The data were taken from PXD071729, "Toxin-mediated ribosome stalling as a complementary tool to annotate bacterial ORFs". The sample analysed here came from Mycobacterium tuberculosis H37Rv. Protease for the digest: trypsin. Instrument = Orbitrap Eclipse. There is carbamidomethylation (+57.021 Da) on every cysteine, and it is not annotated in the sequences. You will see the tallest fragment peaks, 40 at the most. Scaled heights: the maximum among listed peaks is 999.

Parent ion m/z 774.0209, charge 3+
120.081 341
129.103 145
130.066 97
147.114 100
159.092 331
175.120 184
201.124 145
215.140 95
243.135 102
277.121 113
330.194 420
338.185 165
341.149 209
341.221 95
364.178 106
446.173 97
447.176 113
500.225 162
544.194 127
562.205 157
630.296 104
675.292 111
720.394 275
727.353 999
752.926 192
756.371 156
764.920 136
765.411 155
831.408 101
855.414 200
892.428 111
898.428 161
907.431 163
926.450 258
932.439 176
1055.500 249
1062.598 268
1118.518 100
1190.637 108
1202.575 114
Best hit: VVSM[Oxidation]PCLEWFEAQPYEYR - very strong
Modifications: oxidation on M4
Bond coverage: 9 of 17
Protein's organism: Mycobacterium tuberculosis
Precursor neutral mass: 2319.041 Da
What each peak is:
120.081  immonium F
159.092  immonium W
175.120  y1
215.140  int LE-28
243.135  int LE
277.121  int FE
338.185  y2
364.178  y5^2
500.225  int PCLE
630.296  y4
727.353  y5
855.414  y6
926.450  y7
932.439  b8
1055.500  y8
1118.518  b9
1202.575  y9